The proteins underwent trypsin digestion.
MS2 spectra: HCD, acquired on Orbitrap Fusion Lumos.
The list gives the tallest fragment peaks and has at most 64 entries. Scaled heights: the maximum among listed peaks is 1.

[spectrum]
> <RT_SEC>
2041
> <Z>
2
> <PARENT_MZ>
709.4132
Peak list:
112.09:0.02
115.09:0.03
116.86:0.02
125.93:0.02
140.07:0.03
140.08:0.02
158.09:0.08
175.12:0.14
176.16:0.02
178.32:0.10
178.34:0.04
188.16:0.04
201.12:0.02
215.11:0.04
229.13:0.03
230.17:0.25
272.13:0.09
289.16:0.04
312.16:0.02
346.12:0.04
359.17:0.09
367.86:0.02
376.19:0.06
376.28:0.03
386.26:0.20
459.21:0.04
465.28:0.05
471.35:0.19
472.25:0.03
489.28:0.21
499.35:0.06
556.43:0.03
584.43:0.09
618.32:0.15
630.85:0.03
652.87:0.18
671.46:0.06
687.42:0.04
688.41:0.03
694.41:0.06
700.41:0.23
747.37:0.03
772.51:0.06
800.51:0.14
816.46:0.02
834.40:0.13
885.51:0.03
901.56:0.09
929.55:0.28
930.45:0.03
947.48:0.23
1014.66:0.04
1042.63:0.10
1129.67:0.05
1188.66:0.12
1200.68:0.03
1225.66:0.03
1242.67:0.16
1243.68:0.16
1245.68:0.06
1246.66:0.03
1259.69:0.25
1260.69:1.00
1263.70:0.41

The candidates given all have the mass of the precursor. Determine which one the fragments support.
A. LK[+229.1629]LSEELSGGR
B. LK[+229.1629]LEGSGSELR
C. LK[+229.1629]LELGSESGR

Candidate A. Counting the matched b and y ions gives 17 for A, 6 for B and 6 for C.

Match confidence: 99%
Fragment matches:
m/z 929.55: b6
m/z 230.17: whole tag
m/z 947.48: y9
m/z 700.41: parent-H2O 2+
m/z 489.28: y5
m/z 471.35: b2
m/z 652.87: y10 2+
m/z 618.32: y6
m/z 175.12: y1
m/z 800.51: b5
m/z 834.40: y8
m/z 1042.63: b7
m/z 901.56: a6
m/z 359.17: y4-NH3
m/z 584.43: b3
m/z 272.13: y3-NH3
m/z 158.09: y1-NH3
m/z 772.51: a5
m/z 671.46: b4
m/z 376.19: y4
m/z 465.28: b6 2+
m/z 1129.67: b8
m/z 215.11: y2-NH3
m/z 346.12: int(SEE)
m/z 289.16: y3
m/z 459.21: int(LSEE)
m/z 687.42: int(K[+229.1629]LSE)
m/z 472.25: y5-NH3
m/z 747.37: y7
m/z 930.45: y9-NH3
m/z 201.12: int(LS)
m/z 112.09: imm R-NH3